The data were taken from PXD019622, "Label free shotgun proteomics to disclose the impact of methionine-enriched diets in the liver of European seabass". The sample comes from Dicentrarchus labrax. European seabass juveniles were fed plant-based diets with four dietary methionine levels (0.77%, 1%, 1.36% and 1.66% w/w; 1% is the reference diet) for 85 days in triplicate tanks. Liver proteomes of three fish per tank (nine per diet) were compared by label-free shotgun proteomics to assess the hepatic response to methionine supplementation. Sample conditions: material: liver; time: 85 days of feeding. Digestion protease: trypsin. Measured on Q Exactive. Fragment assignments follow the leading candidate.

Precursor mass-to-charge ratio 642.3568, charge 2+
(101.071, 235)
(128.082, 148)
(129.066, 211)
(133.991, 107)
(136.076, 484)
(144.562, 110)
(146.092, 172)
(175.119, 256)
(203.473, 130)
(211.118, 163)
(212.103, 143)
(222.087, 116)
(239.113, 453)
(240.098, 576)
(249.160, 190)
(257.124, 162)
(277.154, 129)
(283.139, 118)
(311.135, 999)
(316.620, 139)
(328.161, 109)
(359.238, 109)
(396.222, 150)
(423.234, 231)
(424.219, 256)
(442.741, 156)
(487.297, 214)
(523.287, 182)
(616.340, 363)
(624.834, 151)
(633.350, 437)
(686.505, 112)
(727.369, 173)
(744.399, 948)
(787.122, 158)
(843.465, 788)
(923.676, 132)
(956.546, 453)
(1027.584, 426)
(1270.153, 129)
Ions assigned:
| m/z | ion |
|---|---|
| 101.07 | a1 |
| 175.12 | y1 |
| 239.11 | b2-H2O |
| 240.10 | b2-NH3 |
| 257.12 | b2 |
| 311.14 | b3-NH3 |
| 328.16 | b3 |
| 359.24 | y3 |
| 423.23 | b4-H2O |
| 424.22 | b4-NH3 |
| 487.30 | y4 |
| 523.29 | b5-NH3 |
| 616.34 | y5 |
| 633.35 | parent-H2O++ |
| 727.37 | y6-NH3 |
| 744.40 | y6 |
| 843.47 | y7 |
| 956.55 | y8 |
| 1027.58 | y9 |
Suggested sequence: QQALVQEQLAR
Estimated probability: 0.99
Also possible: none found
Modifications: none; Elemental formula: C54H94N18O18; Error: -0.2 ppm; Bond coverage: 8 of 10; Observed mass: 1282.699 Da; Residues whose order the peaks leave open: L9-A10